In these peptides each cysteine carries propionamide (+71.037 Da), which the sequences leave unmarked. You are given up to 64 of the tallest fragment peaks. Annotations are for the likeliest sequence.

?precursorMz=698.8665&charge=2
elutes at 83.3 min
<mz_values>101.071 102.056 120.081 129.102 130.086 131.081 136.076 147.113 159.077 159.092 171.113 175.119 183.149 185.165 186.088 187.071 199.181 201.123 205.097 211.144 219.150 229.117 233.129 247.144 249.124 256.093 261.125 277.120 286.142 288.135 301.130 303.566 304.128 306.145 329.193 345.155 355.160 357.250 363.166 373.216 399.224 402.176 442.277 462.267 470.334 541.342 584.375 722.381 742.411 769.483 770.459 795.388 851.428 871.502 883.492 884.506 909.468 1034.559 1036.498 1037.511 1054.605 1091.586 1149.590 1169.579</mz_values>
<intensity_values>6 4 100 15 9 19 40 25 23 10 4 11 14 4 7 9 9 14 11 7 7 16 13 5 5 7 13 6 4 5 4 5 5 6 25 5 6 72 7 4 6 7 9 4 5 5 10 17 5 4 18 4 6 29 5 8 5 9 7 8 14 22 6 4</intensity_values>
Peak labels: y1 +K 147.113; y3 +PI 357.250; y4 +I 470.334; y5 +N 584.375; y6 +W 770.459; y7 +T 871.502; y8 +Y 1034.559; y9 +G 1091.586; b2 +SA 159.077; b3 +F 306.145; b4 +G 363.166; y1-H2O 129.102; y1-NH3 130.086; b3-H2O 288.135; b4-H2O 345.155; a2 131.081; int IP-CO 183.149; int FG 205.097; int IP 211.144; int WN 301.130; int TWN 402.176; immonium F 120.081; immonium Y 136.076; immonium W 159.092
Candidates, best first:
1. SAFGYTWNIPIK (confidence 0.99)
Mods: none
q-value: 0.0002
Organism: Bos taurus
Neutral mass: 1395.718 Da
Order taken from the database: S1-A2, P10-I11

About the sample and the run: The sample was taken from Bos taurus. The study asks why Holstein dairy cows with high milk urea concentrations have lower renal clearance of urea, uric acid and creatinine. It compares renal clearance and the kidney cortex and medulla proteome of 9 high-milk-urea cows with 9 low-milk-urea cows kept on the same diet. The sample: strain: German Holstein; material: kidney cortex and medulla; medium: total mixed ration, 15% crude protein. Proteins were subjected to digestion with trypsin. The spectra were recorded on Q Exactive HF.